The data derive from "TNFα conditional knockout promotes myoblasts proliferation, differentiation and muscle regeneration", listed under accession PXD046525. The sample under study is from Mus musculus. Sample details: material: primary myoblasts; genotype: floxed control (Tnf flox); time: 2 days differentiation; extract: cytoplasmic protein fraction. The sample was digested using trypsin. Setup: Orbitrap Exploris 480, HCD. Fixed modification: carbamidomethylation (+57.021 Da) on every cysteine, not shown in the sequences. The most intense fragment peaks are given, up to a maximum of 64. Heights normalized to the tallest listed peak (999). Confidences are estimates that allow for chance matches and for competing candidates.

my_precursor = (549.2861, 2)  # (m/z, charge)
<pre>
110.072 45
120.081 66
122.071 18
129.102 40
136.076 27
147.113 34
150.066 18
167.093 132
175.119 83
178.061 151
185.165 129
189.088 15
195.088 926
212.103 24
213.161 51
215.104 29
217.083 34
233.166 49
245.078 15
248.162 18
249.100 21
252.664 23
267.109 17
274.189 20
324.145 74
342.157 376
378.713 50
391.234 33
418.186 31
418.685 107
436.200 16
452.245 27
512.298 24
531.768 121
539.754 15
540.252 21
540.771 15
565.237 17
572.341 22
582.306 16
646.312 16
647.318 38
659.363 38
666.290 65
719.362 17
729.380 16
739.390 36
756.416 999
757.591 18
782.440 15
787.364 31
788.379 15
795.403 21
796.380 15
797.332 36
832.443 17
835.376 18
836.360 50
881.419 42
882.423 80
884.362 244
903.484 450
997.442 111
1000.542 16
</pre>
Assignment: GHFPFTHVR
Confidence in the match: secure
Modifications: none
Elemental formula: C52H72N16O11
Calculated mass: 1096.5566 Da
Precursor mass error: +0.9 ppm
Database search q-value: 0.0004
Protein's organism: Mus musculus
Precursor neutral mass: 1096.558 Da
Order not fixed by the main ion series: G1-H2, T6-H7
Ions assigned:
110.072 → imm. H
120.081 → imm. F
167.093 → a2
175.119 → y1
195.088 → b2
274.189 → y2
324.145 → b3-H2O
342.157 → b3
378.713 → y6(2+)
452.245 → y7(2+)
512.298 → y4
540.771 → p-NH3(2+)
582.306 → internal PFTHV
659.363 → y5
739.390 → y6-NH3
756.416 → y6
903.484 → y7
Probably mixed in: VLSMTETCR, charge 2, m/z 548.76; its peaks: b2 213.161, y3 436.200, y4 565.237, y5 666.290, y6 797.332, y7 884.362, y8 997.442